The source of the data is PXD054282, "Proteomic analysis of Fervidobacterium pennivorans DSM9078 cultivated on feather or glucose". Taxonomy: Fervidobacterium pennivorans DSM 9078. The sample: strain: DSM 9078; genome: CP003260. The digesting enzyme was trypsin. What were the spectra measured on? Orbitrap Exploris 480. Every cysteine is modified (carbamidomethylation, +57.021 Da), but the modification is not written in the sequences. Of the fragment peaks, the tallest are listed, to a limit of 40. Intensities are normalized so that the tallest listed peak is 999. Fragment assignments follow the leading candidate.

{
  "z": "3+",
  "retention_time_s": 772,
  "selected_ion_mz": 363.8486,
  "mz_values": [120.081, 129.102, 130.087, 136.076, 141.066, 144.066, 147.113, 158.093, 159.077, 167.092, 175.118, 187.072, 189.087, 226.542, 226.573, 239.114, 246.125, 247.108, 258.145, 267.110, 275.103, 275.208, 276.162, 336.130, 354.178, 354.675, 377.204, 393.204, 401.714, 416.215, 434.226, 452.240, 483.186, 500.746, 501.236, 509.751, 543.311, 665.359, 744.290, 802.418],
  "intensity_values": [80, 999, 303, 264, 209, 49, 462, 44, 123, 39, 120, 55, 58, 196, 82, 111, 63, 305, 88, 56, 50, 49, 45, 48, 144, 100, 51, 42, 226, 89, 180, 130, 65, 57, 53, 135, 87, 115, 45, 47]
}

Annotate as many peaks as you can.
147.113: y1, 275.208: y2, 665.359: y5, 802.418: y6, 401.714: y6++, 452.240: y7++, 509.751: y8++, 187.072: b2, 129.102: y1-H2O, 130.087: y1-NH3, 393.204: y6-NH3++, 500.746: y8-H2O++, 501.236: y8-NH3++, 159.077: a2, 483.186: int(DTHE), 120.081: immonium F

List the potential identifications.
ADTHENFKK
Confidence: secure
Also possible: none in contention

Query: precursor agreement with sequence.
Error -1.0 ppm vs. calculated m/z 363.8490.

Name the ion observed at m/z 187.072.
Peak at m/z 187.072, assigned b2: the first 2 residues (AD), charge 1+.

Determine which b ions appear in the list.
b2.